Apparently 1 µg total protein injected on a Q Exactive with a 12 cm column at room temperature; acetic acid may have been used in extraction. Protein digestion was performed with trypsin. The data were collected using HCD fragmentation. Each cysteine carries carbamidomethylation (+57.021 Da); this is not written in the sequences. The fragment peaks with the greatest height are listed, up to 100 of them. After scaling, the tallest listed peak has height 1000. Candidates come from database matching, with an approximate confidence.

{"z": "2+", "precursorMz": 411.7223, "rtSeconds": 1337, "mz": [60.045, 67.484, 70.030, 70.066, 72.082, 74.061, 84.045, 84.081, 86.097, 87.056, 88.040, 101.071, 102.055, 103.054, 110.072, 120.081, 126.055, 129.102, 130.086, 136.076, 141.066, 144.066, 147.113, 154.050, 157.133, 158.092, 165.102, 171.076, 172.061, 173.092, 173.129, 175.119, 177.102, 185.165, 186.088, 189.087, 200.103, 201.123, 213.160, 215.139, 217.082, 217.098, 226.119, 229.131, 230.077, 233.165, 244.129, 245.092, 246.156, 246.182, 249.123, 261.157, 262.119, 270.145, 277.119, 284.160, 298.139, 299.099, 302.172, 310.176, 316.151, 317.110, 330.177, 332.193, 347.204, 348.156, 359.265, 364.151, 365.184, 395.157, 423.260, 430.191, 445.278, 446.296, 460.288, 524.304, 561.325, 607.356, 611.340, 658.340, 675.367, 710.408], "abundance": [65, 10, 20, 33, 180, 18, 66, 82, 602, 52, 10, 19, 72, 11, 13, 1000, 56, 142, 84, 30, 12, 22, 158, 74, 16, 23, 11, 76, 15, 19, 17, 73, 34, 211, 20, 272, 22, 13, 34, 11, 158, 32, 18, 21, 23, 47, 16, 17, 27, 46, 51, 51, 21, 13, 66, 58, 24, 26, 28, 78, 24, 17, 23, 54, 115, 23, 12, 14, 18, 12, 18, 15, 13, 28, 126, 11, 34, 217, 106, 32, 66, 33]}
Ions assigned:
147.113 y1 +K
246.182 y2 +V
359.265 y3 +L
446.296 y4 +S
561.325 y5 +D
675.367 y6 +N
262.119 b2 +FN
129.102 y1-H2O
130.086 y1-NH3
215.139 y4-NH3²⁺
658.340 y6-NH3
245.092 b2-NH3
173.129 int(SL-CO)
185.165 int(LV-CO)
201.123 int(SL)
213.160 int(LV)
230.077 int(ND)
298.139 int(DSL-H2O)
299.099 int(NDS-H2O)
316.151 int(DSL)
317.110 int(NDS)
430.191 int(NDSL)
60.045 imm S
72.082 imm V
84.081 imm K-NH3
86.097 imm L/I
87.056 imm N
88.040 imm D
120.081 imm F
Proposed peptide: FNDSLVK
Conf.: near certain, 99%
Mods: none
Chemical formula: C37H59N9O12
Mass error: +2.1 ppm
Explained intensity: 55%
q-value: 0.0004
Precursor neutral mass: 821.430 Da
Stretches of unproven order: none
Apparently also in the isolation window: SEFLTAR, 2+, precursor 412.22. Ions: y1 175.119, b2 217.082, y2 246.156, y3 347.204, b3 364.151, y4 460.288, y5 607.356